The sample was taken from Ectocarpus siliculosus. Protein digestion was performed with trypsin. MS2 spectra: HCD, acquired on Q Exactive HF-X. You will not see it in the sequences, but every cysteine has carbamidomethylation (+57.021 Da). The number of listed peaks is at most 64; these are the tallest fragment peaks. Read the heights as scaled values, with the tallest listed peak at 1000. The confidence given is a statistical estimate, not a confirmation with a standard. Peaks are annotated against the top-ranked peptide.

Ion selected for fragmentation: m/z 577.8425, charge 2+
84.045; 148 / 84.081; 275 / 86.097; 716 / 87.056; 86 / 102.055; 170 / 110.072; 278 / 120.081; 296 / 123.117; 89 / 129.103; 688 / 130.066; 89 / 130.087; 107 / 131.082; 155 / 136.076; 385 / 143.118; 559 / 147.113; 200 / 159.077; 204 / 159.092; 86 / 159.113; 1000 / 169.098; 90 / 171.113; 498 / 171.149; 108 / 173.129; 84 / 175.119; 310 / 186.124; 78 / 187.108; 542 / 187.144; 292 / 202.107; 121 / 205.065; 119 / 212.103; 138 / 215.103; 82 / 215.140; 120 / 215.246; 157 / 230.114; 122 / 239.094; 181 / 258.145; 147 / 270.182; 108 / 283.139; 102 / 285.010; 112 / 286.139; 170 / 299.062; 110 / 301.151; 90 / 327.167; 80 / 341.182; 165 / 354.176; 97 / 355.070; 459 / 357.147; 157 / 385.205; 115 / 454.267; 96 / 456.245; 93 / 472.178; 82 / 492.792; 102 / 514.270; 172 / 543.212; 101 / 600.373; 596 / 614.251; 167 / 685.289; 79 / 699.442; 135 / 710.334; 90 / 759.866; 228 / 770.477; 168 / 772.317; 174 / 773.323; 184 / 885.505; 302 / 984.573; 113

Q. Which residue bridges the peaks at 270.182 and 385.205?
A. The interval measures 115.023 and matches aspartate (D), residue mass 115.027.

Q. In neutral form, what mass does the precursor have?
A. It is 1153.670 Da, since (m/z − 1.00728) × 2 gives that value.

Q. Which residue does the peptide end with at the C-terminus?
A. Lysine, written K.

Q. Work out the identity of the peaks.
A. 84.081: Imm-K-NH3; 86.097: Imm-L/I; 129.103: y1-H2O; 130.087: y1-NH3; 143.118: a2; 147.113: y1; 171.113: b2; 270.182: b3; 286.139: VDA internal; 341.182: PDK internal; 385.205: b4; 454.267: PDKL internal; 456.245: b5; 492.792: y9^2; 600.373: y5; 699.442: y6; 770.477: y7; 885.505: y8; 984.573: y9

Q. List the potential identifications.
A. GLVDAVPDKLK
P(correct): 0.99

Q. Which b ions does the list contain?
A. b2, b3, b4 and b5.

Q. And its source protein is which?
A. Uncharacterized protein (Esi_0254_0007, D8LJE8), residues 60 to 70.